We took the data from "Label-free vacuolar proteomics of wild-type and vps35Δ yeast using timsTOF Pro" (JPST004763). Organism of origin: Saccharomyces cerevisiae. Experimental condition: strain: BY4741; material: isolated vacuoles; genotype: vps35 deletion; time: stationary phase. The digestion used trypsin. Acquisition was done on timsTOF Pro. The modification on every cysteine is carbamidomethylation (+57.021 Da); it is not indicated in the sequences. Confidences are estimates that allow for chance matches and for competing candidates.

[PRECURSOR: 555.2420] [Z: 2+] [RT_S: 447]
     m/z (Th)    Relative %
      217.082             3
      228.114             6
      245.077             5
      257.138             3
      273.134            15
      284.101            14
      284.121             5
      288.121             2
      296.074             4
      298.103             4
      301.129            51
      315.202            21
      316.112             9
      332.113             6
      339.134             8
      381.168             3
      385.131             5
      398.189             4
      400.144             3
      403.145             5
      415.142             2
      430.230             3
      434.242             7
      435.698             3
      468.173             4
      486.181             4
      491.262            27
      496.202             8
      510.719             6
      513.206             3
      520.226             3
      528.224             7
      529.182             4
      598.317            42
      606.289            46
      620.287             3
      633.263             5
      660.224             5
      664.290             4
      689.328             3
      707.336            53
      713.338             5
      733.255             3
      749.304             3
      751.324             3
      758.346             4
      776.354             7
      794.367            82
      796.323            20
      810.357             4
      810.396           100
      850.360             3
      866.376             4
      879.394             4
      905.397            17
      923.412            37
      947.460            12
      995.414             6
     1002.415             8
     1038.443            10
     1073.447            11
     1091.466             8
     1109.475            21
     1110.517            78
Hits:
* ADESTDGGMVK | 99%
Modified residues: none
Formula: C43H72N12O20S
Monoisotopic mass: 1108.4707 Da
Precursor error: -1.1 ppm
Backbone bonds with an ion: 8 of 10
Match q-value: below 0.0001
From protein: Protein CAJ1 (CAJ1, P39101)
Position in protein: 133-143
Observed mass: 1108.469 Da
Peak assignments:
288.121: a3
298.103: b3-H2O
316.112: b3
385.131: b4-H2O
403.145: b4
434.242: y4
486.181: b5-H2O
491.262: y5
510.719: y10-H2O^2
606.289: y6
689.328: y7-H2O
707.336: y7
733.255: b8
776.354: y8-H2O
794.367: y8
905.397: y9-H2O
923.412: y9
1038.443: y10
1109.475: precursor
Probable second peptide in the scan: YHPDPADPAK (2+, m/z 555.76): b2 301.129, y3 315.202, y4 430.230, b4 513.206, y6 598.317, y7 713.338, b7 796.323, y8 810.396, y9 947.460